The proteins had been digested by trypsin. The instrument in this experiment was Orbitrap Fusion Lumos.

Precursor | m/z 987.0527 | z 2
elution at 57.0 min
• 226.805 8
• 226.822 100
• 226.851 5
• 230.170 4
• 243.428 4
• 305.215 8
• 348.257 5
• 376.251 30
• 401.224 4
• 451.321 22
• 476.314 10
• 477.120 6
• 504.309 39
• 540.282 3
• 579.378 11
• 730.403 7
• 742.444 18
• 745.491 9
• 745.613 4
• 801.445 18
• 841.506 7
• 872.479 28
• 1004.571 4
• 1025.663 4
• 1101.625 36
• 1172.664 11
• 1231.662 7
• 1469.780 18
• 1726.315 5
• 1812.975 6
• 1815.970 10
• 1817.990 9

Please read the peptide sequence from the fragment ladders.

For the precursor at m/z 987.0527 in charge state 2+, the neutral mass is 1972.091 Da.

The y ladder begins at 19.018 (water plus a proton) and is read from the C-terminus:
y1 451.321: +432.303 = K(+304.21)
y2 579.378: +128.057 = Q
y3 742.444: +163.066 = Y
y4 841.506: +99.062 = V
y5 1004.571: +163.065 = Y
y6 1101.625: +97.054 = P
y7 1172.664: +71.039 = A
y(n) 1469.780: +297.116 = an open gap
From the end of the y ladder to the whole peptide (MH+): 503.32 = a gap that could be A + Q, after taking off the terminal +304.21

Stepping through the b ions from the N-terminus, beginning from a proton (1.007):
b1 376.251: +375.244 = A with the terminal +304.21
b2 504.309: +128.058 = Q
b4 730.403: +226.094 = a gap that could be E + P
b5 801.445: +71.042 = A
b6 872.479: +71.034 = A
b(n) 1231.662: +359.183 = an open gap
What remains between the final b ion and the whole peptide (MH+, less water)? 723.43 = an open gap

Together the steps give (tmtpro)-AQ(226.094 Da)AAPYVYQK(tmtpro), with each open stretch written as its mass.

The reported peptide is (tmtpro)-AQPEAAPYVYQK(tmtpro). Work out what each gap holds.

226.094 = PE (calculated 226.095)
Its calculated mass is 1972.092 Da, and the precursor gives 1972.091.

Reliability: secure
Peaks accounted for: y1 (451.32), y2 (579.38), y3 (742.44), y4 (841.51), y5 (1004.57), y6 (1101.63), y7 (1172.66), y10 (1469.78), b1 (376.25), b2 (504.31), b4 (730.40), b5 (801.45), b6 (872.48), b9 (1231.66), a1 (348.26), a2 (476.31), cleaved tag (305.22)